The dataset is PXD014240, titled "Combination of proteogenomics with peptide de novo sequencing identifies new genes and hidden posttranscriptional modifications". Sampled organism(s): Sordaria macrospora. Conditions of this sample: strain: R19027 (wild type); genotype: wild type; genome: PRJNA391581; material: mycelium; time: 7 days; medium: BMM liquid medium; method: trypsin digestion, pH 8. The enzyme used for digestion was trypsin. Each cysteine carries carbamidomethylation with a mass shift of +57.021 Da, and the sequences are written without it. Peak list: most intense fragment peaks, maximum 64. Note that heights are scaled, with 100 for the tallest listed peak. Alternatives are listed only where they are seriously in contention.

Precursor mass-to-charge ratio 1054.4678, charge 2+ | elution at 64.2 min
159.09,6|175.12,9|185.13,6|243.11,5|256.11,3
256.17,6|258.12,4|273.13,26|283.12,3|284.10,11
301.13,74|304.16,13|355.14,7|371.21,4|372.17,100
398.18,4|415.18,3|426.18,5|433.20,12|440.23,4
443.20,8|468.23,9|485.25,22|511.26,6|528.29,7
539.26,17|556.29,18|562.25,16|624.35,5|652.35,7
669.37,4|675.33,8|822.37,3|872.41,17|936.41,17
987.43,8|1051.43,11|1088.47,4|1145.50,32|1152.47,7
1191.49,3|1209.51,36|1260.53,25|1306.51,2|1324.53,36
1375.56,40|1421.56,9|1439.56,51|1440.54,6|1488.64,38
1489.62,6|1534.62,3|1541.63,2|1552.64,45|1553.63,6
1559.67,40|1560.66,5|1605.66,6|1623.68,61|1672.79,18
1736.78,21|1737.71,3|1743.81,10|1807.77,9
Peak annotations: {"175.12": "y1 +R", "304.16": "y2 +E", "433.20": "y3 +E", "562.25": "y4 +E", "675.33": "y5 +I", "822.37": "y6 +M[Oxidation]", "936.41": "y7 +N", "1051.43": "y8 +D", "1152.47": "y9 +T", "1209.51": "y10 +G", "1324.53": "y11 +D", "1439.56": "y12 +D", "1552.64": "y13 +L", "1623.68": "y14 +A", "1736.78": "y15 +L", "301.13": "b2 +NW", "372.17": "b3 +A", "485.25": "b4 +L", "556.29": "b5 +A", "669.37": "b6 +L", "872.41": "y7-CH4SO", "987.43": "y8-CH4SO", "1145.50": "y10-CH4SO", "1191.49": "y10-H2O", "1260.53": "y11-CH4SO", "1306.51": "y11-H2O", "1375.56": "y12-CH4SO", "1421.56": "y12-H2O", "1488.64": "y13-CH4SO", "1534.62": "y13-H2O", "1559.67": "y14-CH4SO", "1605.66": "y14-H2O", "1743.81": "y16-CH4SO", "283.12": "b2-H2O", "284.10": "b2-NH3", "355.14": "b3-NH3", "468.23": "b4-NH3", "539.26": "b5-NH3", "652.35": "b6-NH3", "273.13": "a2", "528.29": "a5", "185.13": "int(AL)", "256.17": "int(ALA)", "258.12": "int(WA)", "371.21": "int(WAL)", "415.18": "int(ALDD)", "159.09": "W immonium"}
Call: NWALALDDGTDNM[Oxidation]IEEER
ID confidence: 99%
Runners-up: none close
Molecular formula: C87H134N24O35S; Calculated mass: 2106.9164 Da; Precursor mass error: +2.2 ppm; Matched intensity: 90%; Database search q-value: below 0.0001; Organism: Sordaria macrospora; Observed mass: 2106.921 Da; Residues whose order the peaks leave open: N1-W2